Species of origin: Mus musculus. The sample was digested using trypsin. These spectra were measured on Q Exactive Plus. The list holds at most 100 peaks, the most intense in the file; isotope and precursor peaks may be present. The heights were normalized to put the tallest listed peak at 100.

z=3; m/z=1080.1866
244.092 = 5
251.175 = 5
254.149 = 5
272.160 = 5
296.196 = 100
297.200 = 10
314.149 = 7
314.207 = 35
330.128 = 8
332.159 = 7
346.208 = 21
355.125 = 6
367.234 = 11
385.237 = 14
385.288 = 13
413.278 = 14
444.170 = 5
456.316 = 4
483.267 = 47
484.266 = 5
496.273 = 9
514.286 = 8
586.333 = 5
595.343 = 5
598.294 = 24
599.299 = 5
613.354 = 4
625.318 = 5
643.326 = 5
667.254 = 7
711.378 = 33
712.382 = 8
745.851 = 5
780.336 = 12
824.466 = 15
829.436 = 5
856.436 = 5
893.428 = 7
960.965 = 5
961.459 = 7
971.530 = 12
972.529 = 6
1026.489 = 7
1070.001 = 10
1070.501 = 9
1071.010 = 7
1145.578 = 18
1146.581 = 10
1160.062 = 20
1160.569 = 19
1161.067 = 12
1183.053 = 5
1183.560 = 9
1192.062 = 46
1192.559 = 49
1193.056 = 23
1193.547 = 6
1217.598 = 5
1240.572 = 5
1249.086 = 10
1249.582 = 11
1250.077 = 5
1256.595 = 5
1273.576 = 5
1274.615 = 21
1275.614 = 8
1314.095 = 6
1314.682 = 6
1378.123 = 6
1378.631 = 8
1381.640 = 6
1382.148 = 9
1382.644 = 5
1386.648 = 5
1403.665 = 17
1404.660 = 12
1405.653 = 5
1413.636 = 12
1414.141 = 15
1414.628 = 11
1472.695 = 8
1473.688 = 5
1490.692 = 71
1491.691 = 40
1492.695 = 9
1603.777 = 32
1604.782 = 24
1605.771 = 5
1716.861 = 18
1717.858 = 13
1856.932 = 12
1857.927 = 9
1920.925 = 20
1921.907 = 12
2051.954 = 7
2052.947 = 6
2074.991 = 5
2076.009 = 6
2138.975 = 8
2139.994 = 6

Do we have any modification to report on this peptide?
Yes, as follows: oxidation on M14 and propionamide on C20.

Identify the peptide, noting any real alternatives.
- VTLVAEENPFSMGM(ox)LLSEEC(pam)FILDHGAAK [0.90]

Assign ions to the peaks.
244.092: internal EN
272.160: y3-17
296.196: b3-18
297.200: b3-18 isotope
314.149: internal PFS-18
314.207: b3
330.128: internal AEE
332.159: internal PFS
346.208: y4
413.278: b4
444.170: internal AEEN
483.267: y5
484.266: y5 isotope
595.343: b6-18
598.294: y6
599.299: y6 isotope
613.354: b6
667.254: internal PFSMGM(ox)
711.378: y7
712.382: y7 isotope
745.851: y13^2
824.466: y8
856.436: b8
960.965: y17^2
961.459: y17^2 isotope
971.530: y9
972.529: y9 isotope
1026.489: y18^2
1070.001: y19^2
1070.501: y19^2 isotope
1071.010: y19^2 2nd isotope
1145.578: y10
1146.581: y10 isotope
1160.062: y21-64^2
1160.569: y21-64^2 isotope
1161.067: y21-64^2 2nd isotope
1183.053: y21-18^2
1183.560: y21-17^2
1192.062: y21^2
1192.559: y21^2 isotope
1193.056: y21^2 2nd isotope
1240.572: y22-17^2
1249.086: y22^2
1249.582: y22^2 isotope
1250.077: y22^2 2nd isotope
1256.595: y11-18
1274.615: y11
1275.614: y11 isotope
1378.123: y24^2
1378.631: y24^2 isotope
1381.640: y25-64^2
1382.148: y25-64^2 isotope
1382.644: y25-64^2 2nd isotope
1386.648: y12-17
1403.665: y12
1404.660: y12 isotope
1405.653: y12 2nd isotope
1413.636: y25^2
1414.141: y25^2 isotope
1472.695: y13-18
1473.688: y13-18 isotope
1490.692: y13
1491.691: y13 isotope
1492.695: y13 2nd isotope
1603.777: y14
1604.782: y14 isotope
1716.861: y15
1717.858: y15 isotope
1856.932: y17-64
1857.927: y17-64 isotope
1920.925: y17
2051.954: y18
2052.947: y18 isotope
2074.991: y19-64
2076.009: y19-64 isotope
2138.975: y19
2139.994: y19 isotope

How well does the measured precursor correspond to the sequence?
A theoretical m/z of 1080.1871 puts the error at -0.5 ppm.